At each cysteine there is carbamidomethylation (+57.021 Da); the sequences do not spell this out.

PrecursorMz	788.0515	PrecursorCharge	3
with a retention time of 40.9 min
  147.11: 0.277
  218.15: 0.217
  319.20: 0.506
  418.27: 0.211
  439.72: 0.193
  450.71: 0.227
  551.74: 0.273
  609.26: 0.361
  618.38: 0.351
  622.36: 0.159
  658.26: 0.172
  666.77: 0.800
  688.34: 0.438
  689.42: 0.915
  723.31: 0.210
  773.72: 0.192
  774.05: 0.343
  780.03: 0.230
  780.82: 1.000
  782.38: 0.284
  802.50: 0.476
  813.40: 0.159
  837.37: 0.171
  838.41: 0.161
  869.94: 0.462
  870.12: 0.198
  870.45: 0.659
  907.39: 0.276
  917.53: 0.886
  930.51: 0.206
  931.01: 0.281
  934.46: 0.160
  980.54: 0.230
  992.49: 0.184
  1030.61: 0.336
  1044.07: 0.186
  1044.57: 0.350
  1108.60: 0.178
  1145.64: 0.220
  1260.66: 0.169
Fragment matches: y1 (147.11), y2 (218.15), y3 (319.20), y4 (418.27), b8 2+ (450.71), b10 2+ (551.74), b11 2+ (609.26), y6 (618.38), b12-NH3 2+ (658.26), b12 2+ (666.77), b6 (688.34), y7 (689.42), b13 2+ (723.31), b14 2+ (780.82), precursor-NH3 3+ (782.38), y8 (802.50), b15 2+ (837.37), b17-H2O 2+ (907.39), y9 (917.53), y10 (1030.61), y11 (1145.64), y12 (1260.66)
Ranking:
1. [+43.0058]-SSGREKPDSDDDLDIASLVTAK (65%)
Observed mass: 2361.133 Da

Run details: Organisms in this study: Homo sapiens and Mus musculus. Conditions of this sample: genotype: JMJD5 wild type. For digestion, trypsin was used. The mass spectrometer used was Orbitrap Fusion Lumos, with HCD as the fragmentation method.